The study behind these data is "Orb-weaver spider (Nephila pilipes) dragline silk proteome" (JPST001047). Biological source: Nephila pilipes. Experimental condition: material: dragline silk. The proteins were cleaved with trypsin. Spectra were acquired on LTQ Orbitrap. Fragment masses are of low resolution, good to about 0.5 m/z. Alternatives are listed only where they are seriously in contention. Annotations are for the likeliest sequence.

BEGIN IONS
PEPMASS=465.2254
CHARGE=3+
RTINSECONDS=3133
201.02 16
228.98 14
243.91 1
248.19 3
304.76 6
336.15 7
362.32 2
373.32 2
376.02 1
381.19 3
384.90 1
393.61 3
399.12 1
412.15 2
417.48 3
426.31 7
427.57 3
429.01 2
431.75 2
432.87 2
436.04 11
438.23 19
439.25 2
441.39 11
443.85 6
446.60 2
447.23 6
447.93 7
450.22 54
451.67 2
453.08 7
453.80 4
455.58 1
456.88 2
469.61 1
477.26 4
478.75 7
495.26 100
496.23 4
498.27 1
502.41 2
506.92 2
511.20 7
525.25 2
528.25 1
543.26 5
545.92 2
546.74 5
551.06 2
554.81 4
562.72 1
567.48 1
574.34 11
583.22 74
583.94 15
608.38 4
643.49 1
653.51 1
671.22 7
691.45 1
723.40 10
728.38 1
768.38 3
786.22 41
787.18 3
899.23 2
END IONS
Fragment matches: 381.19 [y3 +SM(ox)K] | 438.23 [y4 +G] | 495.26 [y5 +G] | 608.38 [y6 +L] | 723.40 [y7 +D] | 362.32 [y7++] | 426.31 [y8++ +Q] | 511.20 [y10++ +GL] | 554.81 [y11++ +S] | 583.22 [y12++ +G] | 228.98 [b2 +DL] | 543.26 [b6] | 671.22 [b7 +Q] | 336.15 [b7++] | 786.22 [b8 +D] | 450.22 [b9++ +L] | 478.75 [b10++ +G] | 477.26 [y5-H2O] | 574.34 [y12-H2O++] | 412.15 [b5-H2O] | 768.38 [b8-H2O] | 441.39 [b9-H2O++] | 201.02 [a2] | 439.25 [y4 13C] | 496.23 [y5 13C] | 787.18 [b8 13C]
ID: DLGSGLQDLGGSM(ox)K, 99%
Modifications: oxidation on M13 | Share of listed intensity explained: 78% | Backbone bonds with an ion: 9 of 13 | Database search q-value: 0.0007 | Taxon: Nephila pilipes | Measured neutral mass: 1392.654 Da